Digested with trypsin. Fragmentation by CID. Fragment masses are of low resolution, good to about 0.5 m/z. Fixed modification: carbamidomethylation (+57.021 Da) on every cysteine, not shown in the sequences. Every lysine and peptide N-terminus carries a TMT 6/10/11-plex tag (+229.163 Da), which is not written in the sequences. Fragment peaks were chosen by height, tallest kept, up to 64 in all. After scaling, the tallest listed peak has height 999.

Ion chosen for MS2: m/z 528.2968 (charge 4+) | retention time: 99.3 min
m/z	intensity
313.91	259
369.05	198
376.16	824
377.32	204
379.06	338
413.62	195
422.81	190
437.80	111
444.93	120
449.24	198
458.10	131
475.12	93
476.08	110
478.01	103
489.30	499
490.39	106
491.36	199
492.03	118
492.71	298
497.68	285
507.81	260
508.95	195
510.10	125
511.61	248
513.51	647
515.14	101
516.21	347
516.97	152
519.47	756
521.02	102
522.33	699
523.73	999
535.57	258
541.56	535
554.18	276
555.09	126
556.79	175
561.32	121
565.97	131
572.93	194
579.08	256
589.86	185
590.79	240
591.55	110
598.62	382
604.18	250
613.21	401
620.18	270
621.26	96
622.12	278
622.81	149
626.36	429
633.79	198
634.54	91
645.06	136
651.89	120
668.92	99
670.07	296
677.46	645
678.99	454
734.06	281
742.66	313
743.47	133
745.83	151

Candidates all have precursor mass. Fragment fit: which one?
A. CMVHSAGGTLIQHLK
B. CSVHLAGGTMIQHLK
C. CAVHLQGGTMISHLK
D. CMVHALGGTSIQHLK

CMVHSAGGTLIQHLK, labeled A.

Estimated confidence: 0.99
Labelled peaks: y1+ = 376.16, y2+ = 489.30, y3+ = 626.36, y7++ = 541.56, y9++ = 598.62, y10++ = 633.79, y11++ = 677.46, y12++ = 745.83, b2+ = 521.02, b3+ = 620.18, b4++ = 379.06, b8++ = 515.14, b9++ = 565.97, b11++ = 678.99, b12++ = 742.66, parent-H2O++++ = 523.73, y1+ isotope = 377.32, y2+ isotope = 490.39, b3+ isotope = 621.26